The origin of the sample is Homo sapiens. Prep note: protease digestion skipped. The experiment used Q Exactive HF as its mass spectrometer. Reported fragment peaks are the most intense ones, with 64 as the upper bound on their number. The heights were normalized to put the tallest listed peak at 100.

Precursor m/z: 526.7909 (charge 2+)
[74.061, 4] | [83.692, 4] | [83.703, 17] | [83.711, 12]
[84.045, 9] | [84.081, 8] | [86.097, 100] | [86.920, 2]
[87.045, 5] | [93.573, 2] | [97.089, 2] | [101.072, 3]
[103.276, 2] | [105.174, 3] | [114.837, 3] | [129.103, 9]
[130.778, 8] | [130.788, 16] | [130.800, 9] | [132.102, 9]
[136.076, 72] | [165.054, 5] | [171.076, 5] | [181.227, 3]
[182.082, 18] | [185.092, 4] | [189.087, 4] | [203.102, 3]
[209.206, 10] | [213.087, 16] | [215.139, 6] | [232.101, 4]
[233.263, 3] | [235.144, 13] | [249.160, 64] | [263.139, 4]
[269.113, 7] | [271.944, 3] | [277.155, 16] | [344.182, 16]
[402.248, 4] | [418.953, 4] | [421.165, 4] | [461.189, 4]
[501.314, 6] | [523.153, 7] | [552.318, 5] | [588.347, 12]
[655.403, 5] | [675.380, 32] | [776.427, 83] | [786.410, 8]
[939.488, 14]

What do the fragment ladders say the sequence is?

The precursor has m/z 526.7909 and charge 2+, which gives a neutral mass of 1051.567 Da.

Reading from the C-terminal end, the y series starts at water plus a proton (19.018):
y1 132.102: +113.084 = L/I
y3 402.248: +270.146 = a gap (could be N + R, in either order)
y4 501.314: +99.066 = V
y5 588.347: +87.033 = S
y6 675.380: +87.033 = S
y7 776.427: +101.047 = T
y8 939.488: +163.061 = Y
From the final y ion to the whole peptide (MH+): 113.09 = L/I

These steps get as far as LYTSSV<270.146>L, leaving the gaps open. L = Leu or Ile.

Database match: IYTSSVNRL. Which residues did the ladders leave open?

Gap 270.146 -> NR (270.144)
Total: 1051.566 Da calculated, 1051.567 Da from the precursor.

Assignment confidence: almost certain
Interpreted peaks:
| m/z | ion |
|---|---|
| 132.102 | y(1) +L |
| 402.248 | y(3) +NR |
| 501.314 | y(4) +V |
| 588.347 | y(5) +S |
| 675.380 | y(6) +S |
| 776.427 | y(7) +T |
| 939.488 | y(8) +Y |
| 277.155 | b(2) +IY |
| 249.160 | a(2) |
| 171.076 | int. TS-H2O |
| 189.087 | int. TS |
| 74.061 | imm(T) |
| 86.097 | imm(L/I) |
| 136.076 | imm(Y) |